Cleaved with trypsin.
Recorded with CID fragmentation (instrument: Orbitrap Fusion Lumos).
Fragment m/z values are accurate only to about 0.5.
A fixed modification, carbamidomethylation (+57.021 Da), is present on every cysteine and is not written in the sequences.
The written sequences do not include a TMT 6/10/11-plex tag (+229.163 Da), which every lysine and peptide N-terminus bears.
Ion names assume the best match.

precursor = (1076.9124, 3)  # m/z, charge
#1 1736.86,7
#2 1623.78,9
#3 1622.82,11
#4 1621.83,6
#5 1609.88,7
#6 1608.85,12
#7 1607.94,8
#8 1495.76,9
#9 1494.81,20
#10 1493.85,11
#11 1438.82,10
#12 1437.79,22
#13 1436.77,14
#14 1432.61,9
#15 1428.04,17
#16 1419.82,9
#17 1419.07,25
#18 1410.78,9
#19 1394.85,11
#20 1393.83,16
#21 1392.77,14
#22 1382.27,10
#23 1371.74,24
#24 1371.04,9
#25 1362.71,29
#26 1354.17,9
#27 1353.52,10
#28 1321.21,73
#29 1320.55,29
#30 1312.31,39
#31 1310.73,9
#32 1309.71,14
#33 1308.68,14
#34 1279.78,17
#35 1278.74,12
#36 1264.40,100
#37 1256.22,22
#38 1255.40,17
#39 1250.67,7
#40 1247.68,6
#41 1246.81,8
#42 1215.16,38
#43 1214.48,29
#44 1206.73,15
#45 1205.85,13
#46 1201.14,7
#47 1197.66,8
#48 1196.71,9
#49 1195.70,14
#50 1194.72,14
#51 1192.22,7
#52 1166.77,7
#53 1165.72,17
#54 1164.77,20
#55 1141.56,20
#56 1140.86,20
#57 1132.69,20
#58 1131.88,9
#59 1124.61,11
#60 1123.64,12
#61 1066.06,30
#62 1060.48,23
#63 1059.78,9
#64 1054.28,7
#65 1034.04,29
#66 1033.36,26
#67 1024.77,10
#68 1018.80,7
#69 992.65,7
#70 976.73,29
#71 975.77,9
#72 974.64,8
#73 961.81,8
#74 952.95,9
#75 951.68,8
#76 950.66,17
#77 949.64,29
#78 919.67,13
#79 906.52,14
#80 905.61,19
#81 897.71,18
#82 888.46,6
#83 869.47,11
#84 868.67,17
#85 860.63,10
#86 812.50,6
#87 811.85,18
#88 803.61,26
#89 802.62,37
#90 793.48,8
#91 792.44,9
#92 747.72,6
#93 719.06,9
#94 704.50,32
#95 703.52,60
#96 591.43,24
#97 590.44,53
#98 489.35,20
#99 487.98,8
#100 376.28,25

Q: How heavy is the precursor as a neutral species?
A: With 1.00728 as the proton mass, (m/z − 1.00728) × 3 = 3227.715 Da.

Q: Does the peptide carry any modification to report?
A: No modification to report.

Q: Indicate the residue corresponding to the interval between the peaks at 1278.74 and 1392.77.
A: Observed 114.03, residue mass 114.04, matched to asparagine (N).

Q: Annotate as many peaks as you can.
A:
* 376.28 = y1+
* 489.35 = y2+
* 590.44 = y3+
* 703.52 = y4+
* 802.62 = y5+
* 949.64 = y6+
* 1164.77 = y8+
* 1278.74 = y9+
* 1392.77 = y10+
* 1607.94 = y12+
* 792.44 = b6+
* 905.61 = b7+
* 992.65 = b8+
* 1123.64 = b9+
* 1194.72 = b10+
* 1308.68 = b11+
* 1436.77 = b12+
* 719.06 = b12++
* 1621.83 = b14+
* 1033.36 = b18++
* 1140.86 = b20++
* 1371.04 = b24++
* 974.64 = b8-H2O+
* 868.67 = y13++ or b15++
* 1493.85 = y11+ or b13+
* 591.43 = y3+ 13C
* 704.50 = y4+ 13C
* 906.52 = b7+ 13C
* 950.66 = y6+ 13C
* 1124.61 = b9+ 13C
* 1165.72 = y8+ 13C

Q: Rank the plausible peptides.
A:
#1 HTGPGLLSMANQGQNTNNSQFVITLK (99%)

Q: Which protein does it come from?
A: E3 SUMO-protein ligase RanBP2 (RANBP2, P49792), residues 3152 to 3177.

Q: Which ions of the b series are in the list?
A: b6, b7, b8, b9, b10, b11, b12, b14, b18, b20 and b24.